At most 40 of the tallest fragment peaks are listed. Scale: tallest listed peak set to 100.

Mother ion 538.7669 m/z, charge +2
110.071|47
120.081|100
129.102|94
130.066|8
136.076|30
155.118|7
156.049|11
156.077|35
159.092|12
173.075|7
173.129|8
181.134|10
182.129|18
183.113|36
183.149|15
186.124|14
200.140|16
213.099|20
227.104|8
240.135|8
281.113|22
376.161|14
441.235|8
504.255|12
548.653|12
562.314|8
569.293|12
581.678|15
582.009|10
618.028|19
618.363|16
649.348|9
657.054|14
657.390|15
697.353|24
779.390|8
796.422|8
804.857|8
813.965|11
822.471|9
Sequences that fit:
#1 PELTQQVFD [very high, 98%]
Modifications: none
Chemical formula: C48H73N11O17
Calculated mass: 1075.5186 Da
Intensity explained: 25%
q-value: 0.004
Protein's organism: Homo sapiens
Precursor neutral mass: 1075.519 Da
Residues whose order the peaks leave open: P1-E2, L3-T4, F8-D9
Ion assignments:
120.08: imm. F
227.10: b2
281.11: y2
441.24: b4
569.29: b5
697.35: b6
779.39: b7-17
796.42: b7

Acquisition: Species listed for the study: Escherichia coli and Homo sapiens. Prep note: protease digestion skipped. Mass spectrometer Orbitrap Exploris 480, fragmentation HCD.